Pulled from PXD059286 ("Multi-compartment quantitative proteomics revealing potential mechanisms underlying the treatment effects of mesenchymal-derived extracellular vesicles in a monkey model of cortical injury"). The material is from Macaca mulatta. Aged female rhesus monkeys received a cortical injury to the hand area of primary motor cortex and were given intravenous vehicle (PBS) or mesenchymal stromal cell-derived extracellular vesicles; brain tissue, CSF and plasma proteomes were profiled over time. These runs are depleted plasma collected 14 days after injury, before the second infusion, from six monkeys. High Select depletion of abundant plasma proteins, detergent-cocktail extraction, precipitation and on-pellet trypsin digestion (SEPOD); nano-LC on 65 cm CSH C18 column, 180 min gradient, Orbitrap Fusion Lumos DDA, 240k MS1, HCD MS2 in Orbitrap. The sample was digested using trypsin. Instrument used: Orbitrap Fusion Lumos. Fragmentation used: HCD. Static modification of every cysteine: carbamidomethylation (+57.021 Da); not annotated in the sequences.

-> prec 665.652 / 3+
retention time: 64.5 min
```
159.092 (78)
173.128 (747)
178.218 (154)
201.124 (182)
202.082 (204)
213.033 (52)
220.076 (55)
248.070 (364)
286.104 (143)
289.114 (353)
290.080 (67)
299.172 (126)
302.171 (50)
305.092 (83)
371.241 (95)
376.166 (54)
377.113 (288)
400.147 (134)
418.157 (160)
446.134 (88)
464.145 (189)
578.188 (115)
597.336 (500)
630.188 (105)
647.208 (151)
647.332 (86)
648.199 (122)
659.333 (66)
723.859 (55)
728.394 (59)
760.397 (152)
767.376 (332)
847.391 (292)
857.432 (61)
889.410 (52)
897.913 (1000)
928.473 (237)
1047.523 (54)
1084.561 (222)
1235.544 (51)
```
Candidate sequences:
1) SITCSENRTWYPEVPR (99%)
Formula: C86H131N25O28S
Explained intensity: 65%
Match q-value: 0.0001
Measured neutral mass: 1993.934 Da
Residues the ladder does not order: S1-I2, N7-R8, T9-W10, P12-E13, V14-R16
Marked peaks:
```
159.092 (78) W immonium
173.128 (747) a2
178.218 (154) ?
201.124 (182) b2
202.082 (204) ?
213.033 (52) ?
220.076 (55) CS-CO internal
248.070 (364) CS internal
286.104 (143) ?
289.114 (353) ?
290.080 (67) ?
299.172 (126) y5 2+
302.171 (50) b3
305.092 (83) ?
371.241 (95) y3
376.166 (54) ?
377.113 (288) CSE internal
400.147 (134) ?
418.157 (160) ?
446.134 (88) ?
464.145 (189) ?
578.188 (115) ?
597.336 (500) y5
630.188 (105) ?
647.208 (151) ?
647.332 (86) ?
648.199 (122) ?
659.333 (66) y10 2+
723.859 (55) y11 2+
728.394 (59) ?
760.397 (152) y6
767.376 (332) y12 2+
847.391 (292) y13 2+
857.432 (61) ?
889.410 (52) y14-NH3 2+
897.913 (1000) y14 2+
928.473 (237) y7-H2O
1047.523 (54) y8
1084.561 (222) ?
1235.544 (51) b10
```